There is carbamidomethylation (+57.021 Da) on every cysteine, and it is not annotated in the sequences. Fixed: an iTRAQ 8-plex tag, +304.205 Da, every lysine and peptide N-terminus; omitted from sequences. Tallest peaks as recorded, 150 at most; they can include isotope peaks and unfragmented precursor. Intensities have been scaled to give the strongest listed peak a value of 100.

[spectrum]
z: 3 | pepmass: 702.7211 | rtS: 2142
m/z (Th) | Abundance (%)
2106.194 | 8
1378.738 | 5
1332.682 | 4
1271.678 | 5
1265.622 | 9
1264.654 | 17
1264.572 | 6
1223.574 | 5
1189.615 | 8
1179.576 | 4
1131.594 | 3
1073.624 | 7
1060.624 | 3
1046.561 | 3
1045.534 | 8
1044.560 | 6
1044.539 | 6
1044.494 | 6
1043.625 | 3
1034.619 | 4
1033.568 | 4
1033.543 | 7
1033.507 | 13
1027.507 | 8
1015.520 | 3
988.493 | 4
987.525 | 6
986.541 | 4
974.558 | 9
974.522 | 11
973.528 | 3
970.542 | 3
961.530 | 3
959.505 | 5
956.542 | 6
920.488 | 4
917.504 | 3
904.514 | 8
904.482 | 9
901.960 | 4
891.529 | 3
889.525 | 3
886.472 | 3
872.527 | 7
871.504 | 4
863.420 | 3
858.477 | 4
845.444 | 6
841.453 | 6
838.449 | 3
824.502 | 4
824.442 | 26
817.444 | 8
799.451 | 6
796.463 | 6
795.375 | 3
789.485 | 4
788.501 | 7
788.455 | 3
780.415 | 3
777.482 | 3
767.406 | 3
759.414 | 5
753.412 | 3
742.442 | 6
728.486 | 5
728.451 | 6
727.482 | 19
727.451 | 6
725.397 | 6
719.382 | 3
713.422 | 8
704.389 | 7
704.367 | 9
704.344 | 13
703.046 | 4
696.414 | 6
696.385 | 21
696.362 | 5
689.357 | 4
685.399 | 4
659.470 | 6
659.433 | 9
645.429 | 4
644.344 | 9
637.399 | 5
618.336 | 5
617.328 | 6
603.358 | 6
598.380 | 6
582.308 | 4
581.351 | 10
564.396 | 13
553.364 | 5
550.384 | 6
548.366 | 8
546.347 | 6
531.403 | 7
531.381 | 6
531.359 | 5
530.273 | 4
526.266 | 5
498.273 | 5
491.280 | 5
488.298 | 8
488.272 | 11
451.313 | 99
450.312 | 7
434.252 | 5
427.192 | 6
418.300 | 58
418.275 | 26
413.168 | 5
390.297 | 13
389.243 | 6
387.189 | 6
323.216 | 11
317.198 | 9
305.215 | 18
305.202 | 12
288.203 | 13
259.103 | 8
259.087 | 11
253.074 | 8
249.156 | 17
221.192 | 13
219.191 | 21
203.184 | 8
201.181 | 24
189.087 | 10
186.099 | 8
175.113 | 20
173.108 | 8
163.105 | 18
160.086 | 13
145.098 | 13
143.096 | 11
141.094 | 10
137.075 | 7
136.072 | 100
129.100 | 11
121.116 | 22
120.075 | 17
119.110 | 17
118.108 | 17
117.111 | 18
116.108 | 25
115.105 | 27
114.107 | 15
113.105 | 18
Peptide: LIQEEGVESLSEAELR
Estimated probability: 0.99
Runners-up: n/a
Formula: C83[13C]7H152N23[15N]O33
Error: +12.1 ppm
Explained intensity: 26%
Bonds covered: 12 of 15
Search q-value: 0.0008
Interpreted peaks:
  113.105 reporter
  114.107 reporter
  115.105 reporter
  116.108 reporter
  117.111 reporter
  118.108 reporter
  119.110 reporter
  121.116 reporter
  288.203 y2
  305.215 whole tag
  390.297 a1
  418.300 b1
  531.381 b2
  617.328 y5
  618.336 y5 isotope
  659.433 b3
  704.367 y6
  788.501 b4
  799.451 y7-18
  817.444 y7
  886.472 y8-18
  904.482 y8
  956.542 b6-18
  974.558 b6
  1015.520 y9-18
  1033.507 y9
  1073.624 b7
  1189.615 y11
  1271.678 b9-18

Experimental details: Biological source: Arachis hypogaea. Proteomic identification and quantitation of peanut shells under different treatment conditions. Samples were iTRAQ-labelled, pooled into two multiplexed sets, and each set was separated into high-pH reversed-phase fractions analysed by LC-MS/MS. Experimental condition: run type: fraction series; material: shell; extract: high-pH reversed-phase peptide fraction; itraq channels: mixed treatment conditions. Protein digestion was performed with trypsin. Acquired on TripleTOF 5600.